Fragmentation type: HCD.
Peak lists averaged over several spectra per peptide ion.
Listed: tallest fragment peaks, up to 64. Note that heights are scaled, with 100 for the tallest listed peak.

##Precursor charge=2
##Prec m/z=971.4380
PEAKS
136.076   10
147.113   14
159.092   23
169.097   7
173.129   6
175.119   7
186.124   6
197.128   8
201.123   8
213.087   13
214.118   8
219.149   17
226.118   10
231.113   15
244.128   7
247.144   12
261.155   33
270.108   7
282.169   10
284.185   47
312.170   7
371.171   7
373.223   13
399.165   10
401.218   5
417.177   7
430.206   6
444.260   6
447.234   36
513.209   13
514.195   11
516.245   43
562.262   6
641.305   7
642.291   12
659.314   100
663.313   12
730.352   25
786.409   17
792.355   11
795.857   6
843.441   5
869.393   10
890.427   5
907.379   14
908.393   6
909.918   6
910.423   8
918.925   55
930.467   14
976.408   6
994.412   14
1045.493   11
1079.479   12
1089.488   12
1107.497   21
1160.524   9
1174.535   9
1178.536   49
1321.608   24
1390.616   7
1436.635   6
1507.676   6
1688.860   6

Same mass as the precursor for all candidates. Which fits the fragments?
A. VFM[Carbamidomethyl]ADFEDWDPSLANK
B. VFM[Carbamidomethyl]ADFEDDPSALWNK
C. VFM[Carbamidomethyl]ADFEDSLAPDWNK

(C)
Matched b and y ion counts: 9 for A, 10 for B and 14 for C.

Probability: 0.98
Ions assigned: 147.113 is y1 | 159.092 is imm W | 169.097 is internal-AP | 173.129 is internal-SL-28 | 201.123 is internal-SL | 213.087 is internal-PD | 219.149 is a2 | 244.128 is y2-17 | 247.144 is b2 | 261.155 is y2 | 399.165 is internal-PDW | 430.206 is y3-17 | 447.234 is y3 | 513.209 is internal-PDWN | 562.262 is y4 | 641.305 is y5-18 | 642.291 is y5-17 | 659.314 is y5 | 730.352 is y6 | 843.441 is y7 | 930.467 is y8 | 1045.493 is y9 | 1174.535 is y10 | 1321.608 is y11 | 1436.635 is y12 | 1507.676 is y13